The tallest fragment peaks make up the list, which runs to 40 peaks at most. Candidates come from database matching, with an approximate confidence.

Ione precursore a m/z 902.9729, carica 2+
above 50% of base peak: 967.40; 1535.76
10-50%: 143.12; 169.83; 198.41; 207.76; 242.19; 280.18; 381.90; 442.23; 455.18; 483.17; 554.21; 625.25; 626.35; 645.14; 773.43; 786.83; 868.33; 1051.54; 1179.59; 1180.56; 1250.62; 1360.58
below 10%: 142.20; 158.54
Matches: {"[Carbamidomethyl]-IVGDLAQFMVQNGLSR": "40%"}
Precursor neutral mass: 1803.931 Da
Peak assignments: 143.12 (a1), 242.19 (a2), 442.23 (b4), 626.35 (b6), 773.43 (y7), 1051.54 (y9), 1179.59 (y10), 1250.62 (y11), 1535.76 (y14)

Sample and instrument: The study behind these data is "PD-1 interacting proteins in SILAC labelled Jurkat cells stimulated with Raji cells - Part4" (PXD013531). Species: Homo sapiens. Sample conditions: strain: Jurkat T cells with heavy-labelled Raji B cells; material: PD-1-OST affinity-purified complexes from cell lysate; extract: Strep-Tactin affinity purification. Protease: trypsin. Instrument of acquisition: Orbitrap Fusion Lumos. Fragment peaks have been charge-reduced to 1+ wherever their charge could be determined.